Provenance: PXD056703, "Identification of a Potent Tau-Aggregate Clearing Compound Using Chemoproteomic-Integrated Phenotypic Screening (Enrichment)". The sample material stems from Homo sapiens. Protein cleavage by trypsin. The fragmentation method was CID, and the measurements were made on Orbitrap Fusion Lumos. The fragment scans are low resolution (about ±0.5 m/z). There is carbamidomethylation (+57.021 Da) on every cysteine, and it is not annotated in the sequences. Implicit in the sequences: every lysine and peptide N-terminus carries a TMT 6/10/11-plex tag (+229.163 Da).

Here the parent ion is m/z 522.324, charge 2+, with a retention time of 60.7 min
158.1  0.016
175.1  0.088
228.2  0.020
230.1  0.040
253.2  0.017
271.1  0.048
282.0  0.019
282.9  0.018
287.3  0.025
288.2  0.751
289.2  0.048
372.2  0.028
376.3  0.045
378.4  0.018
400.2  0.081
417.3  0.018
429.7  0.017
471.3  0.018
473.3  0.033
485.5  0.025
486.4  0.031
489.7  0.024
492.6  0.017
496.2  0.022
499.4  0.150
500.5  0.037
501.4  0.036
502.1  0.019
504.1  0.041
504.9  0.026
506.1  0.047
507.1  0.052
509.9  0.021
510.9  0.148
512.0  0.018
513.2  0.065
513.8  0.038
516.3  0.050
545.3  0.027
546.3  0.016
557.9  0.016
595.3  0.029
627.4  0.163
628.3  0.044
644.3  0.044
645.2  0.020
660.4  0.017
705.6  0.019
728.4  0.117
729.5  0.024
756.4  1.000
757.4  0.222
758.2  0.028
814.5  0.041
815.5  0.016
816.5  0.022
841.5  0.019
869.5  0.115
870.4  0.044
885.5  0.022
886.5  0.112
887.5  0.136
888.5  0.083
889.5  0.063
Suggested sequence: GLVQELR
Conf.: high, 99%
Molecular formula: C43[13C]4H83N12[15N]O13
Matched intensity: 65%
Protein match: Sorting nexin-19 (SNX19, Q92543)
Position in protein: 137-143
Order not shown by the fragments: none
Assignments: 756.4 b5, 288.2 y2, 757.4 y6, 627.4 b4, 499.4 b3, 728.4 a5, 869.5 b6, 175.1 y1, 400.2 b2, 271.1 y2-NH3, 644.3 y5, 870.4 b6 isotope, 628.3 b4 isotope, 500.5 b3 isotope, 372.2 a2, 758.2 y6 isotope, 545.3 y4, 287.3 b1, 645.2 y5 isotope